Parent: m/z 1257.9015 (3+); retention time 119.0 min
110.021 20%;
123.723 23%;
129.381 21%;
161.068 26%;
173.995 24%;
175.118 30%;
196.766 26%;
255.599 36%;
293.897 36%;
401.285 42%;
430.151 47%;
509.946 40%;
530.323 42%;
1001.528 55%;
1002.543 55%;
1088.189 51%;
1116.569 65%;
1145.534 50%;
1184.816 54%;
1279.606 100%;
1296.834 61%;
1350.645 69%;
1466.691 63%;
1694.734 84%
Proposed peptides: {"GDQEVFVAELQEM(ox)QETQVDNDAYDDNEIEIIR": "90%"}
Formula: C158H243N41O64S
Calculated monoisotopic mass: 3770.6741 Da
Precursor error: +2.3 ppm
Cleavages seen: 8 of 31
Protein match: Ribosome hibernation promotion factor (hpf, Q99VM3)
Observed mass: 3770.683 Da
Labelled peaks: {"y1 +R": 175.118, "y3 +II": 401.285, "y4 +E": 530.323, "y8": 1001.528, "y10 +YD": 1279.606, "y11 +A": 1350.645, "y14 +DND": 1694.734, "b4": 430.151}

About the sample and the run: The sample analysed here came from Staphylococcus aureus. Proteins were digested with trypsin. Acquired on Orbitrap Fusion Lumos.